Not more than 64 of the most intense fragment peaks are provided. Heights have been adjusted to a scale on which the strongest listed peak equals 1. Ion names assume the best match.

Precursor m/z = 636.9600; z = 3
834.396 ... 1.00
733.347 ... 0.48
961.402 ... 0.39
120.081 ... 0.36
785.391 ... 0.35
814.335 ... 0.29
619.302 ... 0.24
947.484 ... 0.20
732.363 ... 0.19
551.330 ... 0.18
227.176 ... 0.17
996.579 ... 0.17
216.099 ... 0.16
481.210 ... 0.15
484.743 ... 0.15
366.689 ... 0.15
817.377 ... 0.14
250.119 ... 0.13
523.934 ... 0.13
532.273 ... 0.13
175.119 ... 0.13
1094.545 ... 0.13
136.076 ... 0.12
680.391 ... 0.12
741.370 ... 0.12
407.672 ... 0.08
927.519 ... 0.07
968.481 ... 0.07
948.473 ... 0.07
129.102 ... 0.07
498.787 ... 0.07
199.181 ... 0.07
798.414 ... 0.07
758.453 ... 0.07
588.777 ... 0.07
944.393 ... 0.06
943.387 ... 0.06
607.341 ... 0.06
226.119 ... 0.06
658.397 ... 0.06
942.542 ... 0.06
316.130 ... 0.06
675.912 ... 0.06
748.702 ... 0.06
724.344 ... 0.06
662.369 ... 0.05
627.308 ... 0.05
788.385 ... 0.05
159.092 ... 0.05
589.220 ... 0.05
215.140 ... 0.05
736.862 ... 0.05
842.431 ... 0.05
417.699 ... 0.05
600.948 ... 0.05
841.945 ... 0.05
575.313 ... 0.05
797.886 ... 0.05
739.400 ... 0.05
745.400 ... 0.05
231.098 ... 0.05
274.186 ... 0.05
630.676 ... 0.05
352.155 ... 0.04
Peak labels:
- imm F, 120.081
- imm W, 159.092
- y_1, 175.119
- IT internal, 215.140
- TN internal, 216.099
- PQ internal, 226.119
- y_2, 274.186
- b_2, 316.130
- y_7^2, 417.699
- y_4, 532.273
- b_5, 589.220
- y_5, 619.302
- y_13^2, 732.363
- y_6, 733.347
- b_7, 814.335
- y_7-17, 817.377
- y_7, 834.396
- b_8-18, 943.387
- b_8-17, 944.393
- y_8, 947.484
- b_8, 961.402
- y_9, 1094.545
Match: WEESGPQFITNSEEVR picked at isotope +1
Conf.: very likely
Formula: C83H122N22O30 | Intensity explained: 54% | Bond coverage: 11 of 15 | Protein match: Mitotic spindle assembly checkpoint protein MAD2A (MAD2L1, Q13257) | Residues: 167-182 | Species: Homo sapiens | Measured neutral mass: 1907.858 Da (M+1 peak) | Order not fixed by the main ion series: W1-E2, S4-G5, P6-Q7

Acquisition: This sample is of Homo sapiens origin. Protease for the digest: trypsin. Frag. method: HCD.